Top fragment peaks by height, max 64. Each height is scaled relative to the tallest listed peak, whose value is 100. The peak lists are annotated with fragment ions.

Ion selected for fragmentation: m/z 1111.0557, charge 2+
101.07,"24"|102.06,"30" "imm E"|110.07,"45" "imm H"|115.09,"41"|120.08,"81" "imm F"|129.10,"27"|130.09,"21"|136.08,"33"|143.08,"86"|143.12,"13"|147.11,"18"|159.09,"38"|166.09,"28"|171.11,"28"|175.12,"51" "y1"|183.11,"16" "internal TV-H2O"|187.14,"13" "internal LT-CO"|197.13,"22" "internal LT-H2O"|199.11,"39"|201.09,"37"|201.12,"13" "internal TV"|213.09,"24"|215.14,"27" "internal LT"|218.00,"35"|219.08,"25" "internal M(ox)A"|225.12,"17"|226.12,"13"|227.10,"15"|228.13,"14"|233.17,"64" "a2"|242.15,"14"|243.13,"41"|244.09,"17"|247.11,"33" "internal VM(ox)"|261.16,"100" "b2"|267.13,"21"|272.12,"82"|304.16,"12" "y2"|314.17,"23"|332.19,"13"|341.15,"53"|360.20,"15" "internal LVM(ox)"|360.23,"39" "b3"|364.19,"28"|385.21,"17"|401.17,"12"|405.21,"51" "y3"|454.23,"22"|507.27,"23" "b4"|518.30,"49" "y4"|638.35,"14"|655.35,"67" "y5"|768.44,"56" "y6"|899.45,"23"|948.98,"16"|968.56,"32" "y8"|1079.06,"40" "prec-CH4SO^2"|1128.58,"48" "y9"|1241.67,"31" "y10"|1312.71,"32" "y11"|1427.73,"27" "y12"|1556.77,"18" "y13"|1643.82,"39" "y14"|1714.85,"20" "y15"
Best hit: FLVM(ox)ASEDALC(cam)TVLHLTER
Probability correct: 99%
Modified residues: oxidation on M4 and carbamidomethylation on C11
Molecular formula: C96H157N25O31S2
Mass error: +2.2 ppm
Matched intensity: 54%
Neutral mass: 2220.097 Da

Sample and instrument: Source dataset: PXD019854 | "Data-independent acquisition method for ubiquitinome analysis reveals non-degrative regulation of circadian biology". The material is from Homo sapiens. Sample details: strain: U2OS; material: cells; treatment: MG132 (proteasome inhibitor); dose: 10 µM; time: 4 h; medium: DMEM with 10% fetal bovine serum; extract: diGly (K-ε-GG) antibody enrichment; fraction: pool P2. For digestion, trypsin was used. Fragment spectra were generated by HCD and measured on Q Exactive.